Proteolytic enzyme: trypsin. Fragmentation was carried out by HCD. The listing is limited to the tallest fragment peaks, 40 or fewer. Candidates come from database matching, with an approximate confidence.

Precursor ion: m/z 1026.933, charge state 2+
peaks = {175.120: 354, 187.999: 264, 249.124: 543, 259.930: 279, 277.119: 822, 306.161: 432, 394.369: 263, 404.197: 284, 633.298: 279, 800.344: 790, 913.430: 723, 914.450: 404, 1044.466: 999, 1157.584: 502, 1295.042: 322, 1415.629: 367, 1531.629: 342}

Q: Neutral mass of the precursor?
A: 2051.851 Da. Working: subtract the proton mass 1.00728 from the m/z, then multiply by 2.

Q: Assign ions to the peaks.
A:
175.120	y1 +R
306.161	y2 +M
800.344	y6
913.430	y7 +L
1044.466	y8 +M
1415.629	y11 +EEI
277.119	b2 +FE
1531.629	b12
249.124	a2

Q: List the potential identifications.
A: FEMDDEEIMLMFSEMR, 0.90

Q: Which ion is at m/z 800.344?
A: m/z 800.344 represents y6, namely the last 6 residues (MFSEMR), charge 1+.

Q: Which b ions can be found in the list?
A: b2 and b12.

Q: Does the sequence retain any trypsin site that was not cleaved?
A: There are none.